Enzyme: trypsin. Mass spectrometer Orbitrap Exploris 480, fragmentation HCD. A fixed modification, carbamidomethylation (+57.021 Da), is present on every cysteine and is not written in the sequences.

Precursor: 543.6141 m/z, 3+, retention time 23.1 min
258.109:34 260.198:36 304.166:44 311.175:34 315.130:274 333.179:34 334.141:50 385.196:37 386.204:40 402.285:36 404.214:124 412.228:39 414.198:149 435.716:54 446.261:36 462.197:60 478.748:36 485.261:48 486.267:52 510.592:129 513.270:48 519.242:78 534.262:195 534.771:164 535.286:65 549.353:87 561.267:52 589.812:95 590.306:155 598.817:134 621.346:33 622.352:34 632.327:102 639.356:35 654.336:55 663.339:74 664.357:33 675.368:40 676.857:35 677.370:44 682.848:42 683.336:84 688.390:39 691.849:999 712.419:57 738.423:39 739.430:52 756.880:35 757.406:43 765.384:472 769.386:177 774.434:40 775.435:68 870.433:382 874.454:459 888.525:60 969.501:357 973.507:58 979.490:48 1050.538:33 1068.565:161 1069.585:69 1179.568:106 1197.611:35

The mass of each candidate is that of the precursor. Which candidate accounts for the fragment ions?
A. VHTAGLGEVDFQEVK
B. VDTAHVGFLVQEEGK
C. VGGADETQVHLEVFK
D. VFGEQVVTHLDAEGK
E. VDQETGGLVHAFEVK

Selected: D, VFGEQVVTHLDAEGK. The b and y ion matches total 2 for A, 3 for B, 1 for C, 16 for D and 1 for E.

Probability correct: 99%
Peak annotations:
mz,ion
258.109,internal EQ
304.166,b3+
315.130,internal GEQ
333.179,y3+
334.141,internal FGE
385.196,y7++
386.204,y4-H2O+
404.214,y4+
414.198,internal GEQV
435.716,y8++
462.197,internal FGEQ
510.592,y14+++
519.242,y5+
561.267,b5+
589.812,y11-H2O++
590.306,y11-NH3++
598.817,y11++
632.327,y6+
654.336,y12-H2O++
663.339,y12++
682.848,y13-H2O++
683.336,y13-NH3++
691.849,y13++
765.384,y14++
769.386,y7+
870.433,y8+
969.501,y9+
1068.565,y10+
Probably co-isolated: GRGPVATVLVQEGTLK (3+), giving y2+ 260.198, b7+ 639.356, y6+ 675.368, b8+ 738.423, y7+ 774.434